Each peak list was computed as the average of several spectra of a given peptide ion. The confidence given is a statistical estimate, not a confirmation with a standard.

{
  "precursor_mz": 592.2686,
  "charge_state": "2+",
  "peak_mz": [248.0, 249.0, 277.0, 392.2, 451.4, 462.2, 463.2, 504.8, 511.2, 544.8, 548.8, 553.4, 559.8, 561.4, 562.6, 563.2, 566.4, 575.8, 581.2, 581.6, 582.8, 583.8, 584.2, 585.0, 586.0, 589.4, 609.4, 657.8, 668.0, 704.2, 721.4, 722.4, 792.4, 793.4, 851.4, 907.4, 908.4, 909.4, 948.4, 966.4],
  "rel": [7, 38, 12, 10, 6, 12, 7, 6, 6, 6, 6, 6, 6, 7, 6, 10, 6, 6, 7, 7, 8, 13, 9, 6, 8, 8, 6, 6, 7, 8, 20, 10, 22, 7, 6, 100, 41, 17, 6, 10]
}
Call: YLDAC[Carbamidomethyl]VEDAK
Confidence: firm, 99%
Mods: carbamidomethylation on C5; Chemical formula: C50H78N12O19S; Calculated monoisotopic mass: 1182.5227 Da; Intensity explained: 60%
Peak identities:
- 249.0: a2
- 277.0: b2
- 392.2: b3
- 462.2: y4
- 463.2: b4
- 561.4: y5
- 721.4: y6
- 792.4: y7
- 793.4: y7 isotope
- 851.4: b7
- 907.4: y8
- 908.4: y8 isotope
- 948.4: b8-H2O
- 966.4: b8

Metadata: The origin of the sample is Danio rerio. Fragmentation by CID. MS2 resolution: low (0.5 m/z tolerance).